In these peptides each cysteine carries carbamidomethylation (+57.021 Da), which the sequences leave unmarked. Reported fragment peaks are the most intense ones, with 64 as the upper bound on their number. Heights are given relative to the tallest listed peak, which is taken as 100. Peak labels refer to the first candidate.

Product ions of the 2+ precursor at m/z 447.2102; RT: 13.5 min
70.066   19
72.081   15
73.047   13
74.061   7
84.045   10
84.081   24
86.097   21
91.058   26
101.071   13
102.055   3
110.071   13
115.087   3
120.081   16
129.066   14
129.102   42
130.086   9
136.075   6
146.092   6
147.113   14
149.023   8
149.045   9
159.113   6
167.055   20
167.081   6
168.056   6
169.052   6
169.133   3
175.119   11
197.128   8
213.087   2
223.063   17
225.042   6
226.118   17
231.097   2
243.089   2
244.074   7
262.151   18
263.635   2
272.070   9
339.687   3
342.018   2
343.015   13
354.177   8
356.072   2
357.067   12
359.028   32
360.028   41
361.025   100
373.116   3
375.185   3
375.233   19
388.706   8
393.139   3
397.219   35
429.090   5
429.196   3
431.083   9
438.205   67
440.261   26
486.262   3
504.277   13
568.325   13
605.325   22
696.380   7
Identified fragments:
mz,ion
175.119,y1
262.151,y2
375.233,y3
504.277,y4
605.325,y5
486.262,y4-H2O
272.070,b2-NH3
373.116,b3-NH3
101.071,a1
438.205,parent-H2O++
74.061,T immonium
84.045,E-H2O immonium
86.097,L/I immonium
102.055,E immonium
Plausible peptides:
1) QCTELSR (99%)
Modifications: only the fixed ones; Chemical formula: C34H60N12O14S; Monoisotopic mass: 892.4073 Da; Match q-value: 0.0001; Source protein: Coatomer subunit alpha (A0A7M7H8T3); Residues: 785-791; Observed mass: 892.406 Da; Order not shown by the fragments: Q1-C2

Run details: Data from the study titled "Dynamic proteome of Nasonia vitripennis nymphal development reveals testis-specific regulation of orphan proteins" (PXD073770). Organism: Nasonia vitripennis. Protein digestion was performed with trypsin. Note that the instrument was Q Exactive HF.